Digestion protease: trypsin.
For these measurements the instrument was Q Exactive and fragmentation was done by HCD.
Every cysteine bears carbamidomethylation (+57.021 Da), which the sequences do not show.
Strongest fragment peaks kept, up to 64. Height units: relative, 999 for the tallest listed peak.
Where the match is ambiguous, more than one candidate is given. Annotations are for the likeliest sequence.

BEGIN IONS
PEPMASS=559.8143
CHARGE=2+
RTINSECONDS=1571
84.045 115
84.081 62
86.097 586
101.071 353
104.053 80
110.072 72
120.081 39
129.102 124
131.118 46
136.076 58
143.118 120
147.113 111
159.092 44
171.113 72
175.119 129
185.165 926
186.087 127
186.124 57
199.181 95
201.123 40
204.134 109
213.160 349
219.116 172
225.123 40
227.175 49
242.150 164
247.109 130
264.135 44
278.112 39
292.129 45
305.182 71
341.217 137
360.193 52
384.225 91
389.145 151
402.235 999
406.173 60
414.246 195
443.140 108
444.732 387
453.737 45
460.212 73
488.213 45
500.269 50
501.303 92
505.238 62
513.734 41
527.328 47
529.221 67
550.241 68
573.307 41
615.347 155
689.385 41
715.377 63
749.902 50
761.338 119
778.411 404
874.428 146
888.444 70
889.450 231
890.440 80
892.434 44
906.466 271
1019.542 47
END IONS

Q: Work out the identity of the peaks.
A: 402.235 y_4, 185.165 a_2, 86.097 immonium L/I, 778.411 y_7, 444.732 y_8-18^2, 101.071 immonium Q, 213.160 b_2, 906.466 y_8, 242.150 y_5-18^2, 615.347 y_6, 341.217 b_3, 129.102 y_1-18, 84.045 immonium Q-17, 147.113 y_1, 204.134 y_2, 501.303 y_5, 384.225 y_4-18, 305.182 y_3, 505.238 QYNV internal, 84.081 immonium K-17, 406.173 QYN internal, 136.076 immonium Y, 186.124 y_2-18, 292.129 QY internal, 453.737 y_8^2, 264.135 QY-28 internal, 278.112 YN internal

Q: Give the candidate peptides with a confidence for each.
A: VLQYNVPTGK (confidence 0.99)

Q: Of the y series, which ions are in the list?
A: y1, y2, y3, y4, y5, y6, y7 and y8.

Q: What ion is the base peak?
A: m/z 402.235: y_4, the last 4 residues (PTGK), charge 1+.

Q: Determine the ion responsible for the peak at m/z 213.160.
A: Peak at m/z 213.160, assigned b_2: the first 2 residues (VL), charge 1+.